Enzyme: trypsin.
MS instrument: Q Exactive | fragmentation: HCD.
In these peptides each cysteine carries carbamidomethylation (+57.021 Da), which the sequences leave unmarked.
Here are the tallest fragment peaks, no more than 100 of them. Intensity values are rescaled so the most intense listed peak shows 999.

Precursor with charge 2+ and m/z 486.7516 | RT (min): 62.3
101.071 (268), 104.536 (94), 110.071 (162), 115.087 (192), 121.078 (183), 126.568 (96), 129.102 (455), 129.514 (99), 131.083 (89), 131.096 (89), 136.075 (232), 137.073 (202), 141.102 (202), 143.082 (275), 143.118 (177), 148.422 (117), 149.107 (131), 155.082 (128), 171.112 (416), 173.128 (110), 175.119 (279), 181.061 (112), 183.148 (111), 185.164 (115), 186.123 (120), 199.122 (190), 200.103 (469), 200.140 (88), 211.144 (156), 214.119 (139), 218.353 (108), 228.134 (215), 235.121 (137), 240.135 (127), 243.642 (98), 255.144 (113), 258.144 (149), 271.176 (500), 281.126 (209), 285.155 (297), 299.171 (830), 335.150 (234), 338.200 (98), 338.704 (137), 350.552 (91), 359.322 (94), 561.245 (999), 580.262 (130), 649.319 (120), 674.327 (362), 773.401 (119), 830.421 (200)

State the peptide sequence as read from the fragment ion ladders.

Precursor at m/z 486.7516 and 2+, hence neutral mass 971.489 Da.

y ladder as read from the C-terminus, with water plus a proton (19.018) as the base:
y1 175.119: +156.101 = R
y2 335.150: +160.031 = C(+57.02)
y4 561.245: +226.095 = a gap that fits E + P (order open)
y5 674.327: +113.082 = L/I
y6 773.401: +99.074 = V
y7 830.421: +57.020 = G
From the last y ion up to MH+: 142.07 = tentatively A + A

b series | from N-terminus | start H+ (1.007):
b2 143.082: +142.075 = tentatively A + A
b3 200.103: +57.021 = G
b4 299.171: +99.068 = V

From these steps alone: [142.075]GVL[226.095]CR. Leu and Ile weigh the same, so both are written L.

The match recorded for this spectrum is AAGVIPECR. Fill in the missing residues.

Gap 142.075 -> AA (142.074)
Gap 226.095 -> PE (226.095)
Peptide mass: 971.486 Da (calculated).

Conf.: 99%
Marked peaks:
175.119 y1+
335.150 y2+
561.245 y4+
281.126 y4++
674.327 y5+
773.401 y6+
830.421 y7+
143.082 b2+
200.103 b3+
299.171 b4+
115.087 a2+
271.176 a4+
228.134 internal-AGV